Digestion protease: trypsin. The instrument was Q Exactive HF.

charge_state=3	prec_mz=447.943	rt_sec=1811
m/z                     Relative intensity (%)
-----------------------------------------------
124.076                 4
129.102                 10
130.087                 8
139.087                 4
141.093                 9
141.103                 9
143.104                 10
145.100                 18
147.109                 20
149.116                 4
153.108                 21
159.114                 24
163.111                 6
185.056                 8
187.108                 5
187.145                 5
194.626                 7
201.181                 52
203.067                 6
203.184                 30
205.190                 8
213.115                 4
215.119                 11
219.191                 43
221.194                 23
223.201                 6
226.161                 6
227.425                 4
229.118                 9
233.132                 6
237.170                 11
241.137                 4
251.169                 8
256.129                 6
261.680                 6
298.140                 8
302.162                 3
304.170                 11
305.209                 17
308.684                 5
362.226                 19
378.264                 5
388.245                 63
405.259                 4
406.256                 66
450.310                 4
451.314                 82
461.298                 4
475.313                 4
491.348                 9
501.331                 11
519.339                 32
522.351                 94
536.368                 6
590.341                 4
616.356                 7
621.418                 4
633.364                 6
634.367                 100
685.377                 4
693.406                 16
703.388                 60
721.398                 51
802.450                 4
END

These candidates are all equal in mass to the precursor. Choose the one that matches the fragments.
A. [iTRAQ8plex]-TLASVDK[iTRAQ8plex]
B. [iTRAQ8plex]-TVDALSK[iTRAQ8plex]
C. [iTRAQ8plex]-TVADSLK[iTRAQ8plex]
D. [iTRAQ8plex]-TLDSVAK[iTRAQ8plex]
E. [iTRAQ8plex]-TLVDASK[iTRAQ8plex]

Answer: D

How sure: 0.98
Assigned peaks:
internal SV	187.108
internal DS	203.067
y1(2+)	226.161
internal LD	229.118
y2(2+)	261.680
intact tag	305.209
a1	378.264
b1	406.256
y1	451.314
a2	491.348
b2-H2O	501.331
b2	519.339
y2	522.351
b3-H2O	616.356
y3	621.418
b3	634.367
a4	693.406
b4-H2O	703.388
b4	721.398
b5-H2O	802.450